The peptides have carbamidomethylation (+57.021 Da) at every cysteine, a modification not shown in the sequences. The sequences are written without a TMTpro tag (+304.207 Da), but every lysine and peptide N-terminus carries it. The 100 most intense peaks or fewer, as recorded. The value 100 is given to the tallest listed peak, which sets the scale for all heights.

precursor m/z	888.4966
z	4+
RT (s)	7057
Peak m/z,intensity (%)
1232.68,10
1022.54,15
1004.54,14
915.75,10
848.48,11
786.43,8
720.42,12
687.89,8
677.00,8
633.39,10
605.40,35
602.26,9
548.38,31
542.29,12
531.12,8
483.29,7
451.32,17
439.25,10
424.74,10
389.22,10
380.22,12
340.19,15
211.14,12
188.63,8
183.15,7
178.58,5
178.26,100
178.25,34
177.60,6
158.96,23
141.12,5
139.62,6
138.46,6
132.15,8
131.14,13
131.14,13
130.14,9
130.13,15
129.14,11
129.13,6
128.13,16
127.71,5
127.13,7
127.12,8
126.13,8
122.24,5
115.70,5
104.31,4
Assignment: GSALSGASSPLYPLEVSFLPEAGLAVQGPK (confidence 90%)
Modifications: only the fixed ones; Formula: C150[13C]14H262N34[15N]4O48; Bonds covered: 8 of 29; Source protein: Nascent polypeptide-associated complex subunit alpha, muscle-specific form (Naca, P70670); Location: 710-739; Organism: Mus musculus; Measured neutral mass: 3549.957 Da
Peak identities:
m/z 451.32: y1
m/z 548.38: y2
m/z 605.40: y3
m/z 633.39: b4
m/z 720.42: b5
m/z 848.48: b7
m/z 1022.54: b9
m/z 1232.68: b11
m/z 1004.54: b9-H2O
m/z 340.19: int PLE
m/z 439.25: int PLEV
m/z 126.13: reporter
m/z 127.12: reporter
m/z 127.13: reporter
m/z 128.13: reporter
m/z 129.13: reporter
m/z 129.14: reporter
m/z 130.13: reporter
m/z 130.14: reporter
m/z 131.14: reporter
m/z 131.14: reporter
m/z 132.15: reporter

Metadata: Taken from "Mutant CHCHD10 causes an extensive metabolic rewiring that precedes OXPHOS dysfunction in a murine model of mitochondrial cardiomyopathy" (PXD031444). Sample origin: Mus musculus. Recorded for this sample: material: heart. Enzyme: trypsin. Run on Orbitrap Fusion Lumos, fragmented with HCD.